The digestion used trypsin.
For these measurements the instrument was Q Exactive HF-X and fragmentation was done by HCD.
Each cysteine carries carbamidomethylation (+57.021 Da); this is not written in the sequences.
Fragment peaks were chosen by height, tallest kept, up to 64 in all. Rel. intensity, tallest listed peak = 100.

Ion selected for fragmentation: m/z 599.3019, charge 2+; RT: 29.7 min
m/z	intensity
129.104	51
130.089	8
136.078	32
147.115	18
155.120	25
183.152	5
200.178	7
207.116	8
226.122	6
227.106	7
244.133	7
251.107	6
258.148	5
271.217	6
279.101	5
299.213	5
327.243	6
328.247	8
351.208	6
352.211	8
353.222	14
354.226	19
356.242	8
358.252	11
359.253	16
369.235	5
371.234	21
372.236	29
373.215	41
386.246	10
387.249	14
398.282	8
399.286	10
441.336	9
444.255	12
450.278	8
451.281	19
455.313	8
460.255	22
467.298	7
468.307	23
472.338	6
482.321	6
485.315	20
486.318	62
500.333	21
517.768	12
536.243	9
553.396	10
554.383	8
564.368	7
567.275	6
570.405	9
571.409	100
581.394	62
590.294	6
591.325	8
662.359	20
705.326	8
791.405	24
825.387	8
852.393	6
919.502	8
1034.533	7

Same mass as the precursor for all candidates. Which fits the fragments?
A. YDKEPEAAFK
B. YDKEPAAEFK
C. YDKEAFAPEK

Result: C, YDKEAFAPEK.

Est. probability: 99%
Annotated peaks: y1 = 147.115, y3 = 373.215, y4 = 444.255, y5 = 591.325, y6 = 662.359, y7 = 791.405, y8 = 919.502, y8^2 = 460.255, y9 = 1034.533, y9^2 = 517.768, b2 = 279.101, b4 = 536.243, b7 = 825.387, y1-H2O = 129.104, y1-NH3 = 130.089, y2-H2O = 258.148, a2 = 251.107, p-H2O^2 = 590.294, imm Y = 136.078